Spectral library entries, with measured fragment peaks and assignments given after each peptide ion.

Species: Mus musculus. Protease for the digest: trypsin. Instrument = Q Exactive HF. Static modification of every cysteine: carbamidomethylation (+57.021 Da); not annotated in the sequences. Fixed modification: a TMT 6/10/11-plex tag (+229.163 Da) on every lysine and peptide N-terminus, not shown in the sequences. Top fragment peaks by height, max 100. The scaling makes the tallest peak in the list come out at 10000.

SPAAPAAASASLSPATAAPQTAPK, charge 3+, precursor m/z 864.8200
115.0870,501
141.1022,736 = internal PA-CO
159.0766,377 = internal AS
169.0972,1437 = internal PA
173.0921,336 = internal AT
173.1497,921
175.1564,477
176.1597,1268
185.0922,300 = internal SP
188.1596,317
198.1238,316 = internal PQ-CO
201.1235,428 = internal SL
212.1031,620
226.1187,1456 = internal PQ
228.0979,627
230.1702,5068 = whole tag
240.1342,1271 = internal PAA
252.1343,1432 = internal PAT-H2O
256.1292,291 = internal SPA
270.1449,990 = internal PAT
283.1399,326
287.1917,1716
288.1553,309 = internal SLS
297.1558,284 = internal APQ
299.1350,276
300.1189,360
309.1556,865 = internal PQT-H2O
311.1714,537 = internal AAPA
317.2022,1214 = b1+
323.1713,624
327.1665,722 = internal PQT
327.1946,2147
339.1664,341
341.1818,820 = internal PATA
362.7131,3430
372.2809,2013
376.2757,2747 = y1+
380.1928,1184
384.2238,330
384.2808,309
394.2089,359
398.2038,595 = internal APQT
398.2313,3743
400.2758,2563
410.2036,349
412.2193,450 = internal PATAA
433.7505,1339
451.2313,359
457.2971,307 = a3+
465.1979,403
468.2613,966
472.3264,428
473.3287,10000 = y2+
477.2679,514
481.2406,298
483.3490,696
485.2923,1436 = b3+
489.3600,645
503.7798,520
511.3446,323
528.3347,846 = a4+
544.3661,1616 = y3+
547.2958,361
555.3267,357
556.3301,6533 = b4+
588.4291,439
626.3714,587
627.3670,342
645.4141,1753 = y4+
671.3943,298
699.3886,423
717.3961,292
717.4713,280
724.4200,2382 = b6+
756.4503,343 = y5-NH3+
795.4575,2120 = b7+
832.4836,299
832.9891,2263
852.5153,284 = y6-H2O+
866.4938,1641 = b8+
870.5253,4326 = y6+
935.5093,541 = b9-H2O+
941.5632,742 = y7+
953.5248,764 = b9+
1006.5535,269 = b10-H2O+
1012.5996,274 = y8+
1024.5627,587 = b10+
1038.6052,288
1039.6079,330
1076.5471,290
1077.5526,408
1093.5848,878 = b11-H2O+
1111.5957,740 = b11+
1154.6346,350
1176.6213,269
1206.6681,275 = b12-H2O+
1224.6804,339 = b12+
1281.7365,366 = y11+
1311.7122,573 = b13+
1507.8429,280
ID confidence: 99%

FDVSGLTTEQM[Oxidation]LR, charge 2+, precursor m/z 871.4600
101.0715,1232 = Imm-Q
102.0555,1033 = Imm-E
110.0718,2294
112.0874,449 = Imm-R-NH3
115.0871,544
116.0710,316
120.0812,1333 = Imm-F
136.0760,856
158.0927,920 = y1-NH3+
159.0766,575
167.0818,608
171.1497,443
173.1498,556
175.1192,2671 = y1+
175.1569,340
176.1600,518
185.0924,648
186.0876,493
186.1531,495
187.0715,1088
188.1599,938
197.1290,319
199.1441,402
226.1189,357
227.0667,429
228.1343,308
230.1705,10000 = whole tag
241.0821,276
244.0929,728
248.1808,398
271.1769,321 = y2-NH3+
273.2133,332
288.2036,564 = y2+
296.1242,888
298.1037,287
301.2072,283
314.1348,1114
315.2594,396
316.1132,301
323.1350,297
331.2180,511
343.2549,604
345.1979,341
349.2445,899 = a1+
354.2142,282
359.2138,286
376.2762,3376
377.2391,1124 = b1+
399.2234,373
420.2814,320
426.1631,330
426.7606,434
427.2185,828
447.3136,2109
451.3163,507
456.3382,434
460.2612,395
462.2796,652
492.2664,3838 = b2+
499.2998,877 = y4-CH4SO+
513.3607,1288
526.2874,331
546.3824,1597
553.1893,334
590.3368,296
591.3345,822 = b3+
600.3102,543
627.3674,2522
629.3394,746
631.3260,672
645.4520,1293
661.3714,288
671.3912,402
678.3673,650 = b4+
714.3527,299
735.3892,1218 = b5+
738.4705,385
740.4505,370
743.4252,429
744.5175,970
790.4159,1703
796.9302,494
804.4188,651
820.4772,475 = a6+
830.4434,411 = y7-CH4SO+
839.4562,2219 = precursor-CH4SO++
848.4741,1074 = b6+
857.6053,276
901.6255,1453
903.5009,1145
949.5225,513 = b7+
1000.5430,448 = y9-CH4SO+
1002.5720,524
1087.5785,743 = y10-CH4SO+
1179.6130,353 = b9+
1186.6434,1473 = y11-CH4SO+
1301.6709,652 = y12-CH4SO+
1519.7751,564
1520.7798,1042
1523.7867,679
ID confidence: 99%

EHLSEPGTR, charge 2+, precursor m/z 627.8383
101.0715,263
102.0556,310 = Imm-E
110.0719,3088 = Imm-H
112.0875,1014 = Imm-R-NH3
113.0714,509
115.0871,739
116.0711,774
136.0760,1454
143.0818,329
155.0818,803 = internal PG
155.1262,346
156.1232,323
157.1086,298 = y1-H2O+
157.1329,259
158.0928,1658 = y1-NH3+
158.1363,472
159.1334,444
171.0769,596
173.1500,608
175.1192,6157 = y1+
175.1568,388
176.1601,679
186.1534,492
188.1600,768
212.1034,343
216.1346,306
223.1559,956 = internal HL-CO
229.1299,268
230.1706,7173 = whole tag
238.1185,359 = internal PGT-H2O
247.1971,339
248.1810,344
250.0824,260
251.1504,1421 = internal HL
255.1456,880
256.1296,896 = internal PGT
259.1414,397 = y2-NH3+
268.0930,634
273.1561,583
287.1918,312
290.1613,244
316.1621,489 = y3-NH3+
320.1723,316 = internal HLS-H2O
331.2182,2491 = a1+
338.1829,267 = internal HLS
339.6925,494 = b4-H2O++
348.6980,436 = b4++
352.1984,388
359.2131,4370 = b1+
368.2044,244
370.2083,483
376.2761,495
386.2148,310
395.2036,405
396.1877,356
404.2148,345 = b5-H2O++
412.2302,320 = y4-H2O+
413.2151,3403 = b5++
430.2416,10000 = y4+
448.7328,332 = y8++
449.2161,276
452.2299,287
467.2253,632 = internal HLSE
468.2775,1436 = a2+
474.2397,812
496.2725,4734 = b2+
545.2773,575
554.3069,373
559.2832,279 = y5+
581.3629,792 = a3+
609.3575,2025 = b3+
616.3165,378
617.3182,536
625.3459,396
646.3161,1667 = y6+
668.3058,287
668.3933,342 = a4+
678.3791,863 = b4-H2O+
696.3895,1991 = b4+
712.3760,562
730.3590,342
731.3610,626
759.4013,1478 = y7+
780.3818,656
797.4380,1394 = a5+
807.4221,502 = b5-H2O+
813.4230,488
825.4330,2137 = b5+
844.4024,366
845.4061,656
896.4622,2382 = y8+
928.4523,402
1025.5040,542
1079.5199,430
1080.5203,445
1082.5239,276
1095.4899,261
1096.5420,1639
1097.5416,2537
1100.5491,1853
ID confidence: 99%

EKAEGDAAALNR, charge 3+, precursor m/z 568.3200
100.1128,234
101.0715,1428
102.0555,237 = Imm-E
110.0718,5376
112.0874,1443 = Imm-R-NH3
115.0872,736 = internal AA-CO
116.0710,764
143.0818,280 = internal AA
155.0816,259
155.0931,525
156.1231,300
157.0721,327
157.1336,622 = internal AL-CO
158.0927,1560 = y1-NH3+
159.1334,265
173.1501,300
175.1110,317
175.1192,5862 = y1+
176.1601,558
183.1496,308
185.1285,236 = internal AL
186.1534,271
188.1599,669
209.1034,299
212.1034,254
214.1190,551 = internal AAA
214.9911,641
230.1581,254
230.1706,6282 = whole tag
238.0826,248
255.1090,970
258.1089,231 = internal AEG
266.1252,631
272.1357,1925 = y2-NH3+
289.1626,606 = y2+
331.2179,1181 = a1+
344.7416,819
349.1834,350
354.7092,308
358.2301,300
358.7393,342 = b2++
359.2136,1561 = b1+
368.1931,342
380.2601,723
385.2192,667 = y3-NH3+
386.1678,282
419.2304,627
444.7823,757
446.2358,356
458.7806,943 = b4++
459.2445,296
473.2844,693 = y4+
503.2576,1572
503.2943,367
508.8102,699
517.2904,325
536.2732,271
544.3160,888 = y5+
544.8041,10000 = b6++
559.3467,698
562.6423,354 = precursor-NH3+++
566.3253,569
579.8221,265
580.3231,5657 = b7++
601.8425,1004
604.3056,777
609.8347,324
615.3587,6111 = y6+
615.8413,5646 = b8++
630.3821,264
651.3605,1915 = b9++
660.3605,1207
672.8755,964 = y11++
674.3525,3346
701.3583,962
716.8981,304
730.3939,752
730.8962,1447
764.4081,238
764.9059,587
765.9142,588
766.4152,1855
772.9150,1716
773.4173,3254
787.4082,1626 = y8+
916.4479,964 = y9+
930.4743,655
931.4739,705
933.4791,687
934.4824,830
987.4893,1380 = y10+
1072.5502,265
1371.6842,307
1375.6987,292
1377.6857,267
1386.6923,866
1388.7067,1529
1389.6868,861
1392.7174,705
1394.7180,628
ID confidence: 90%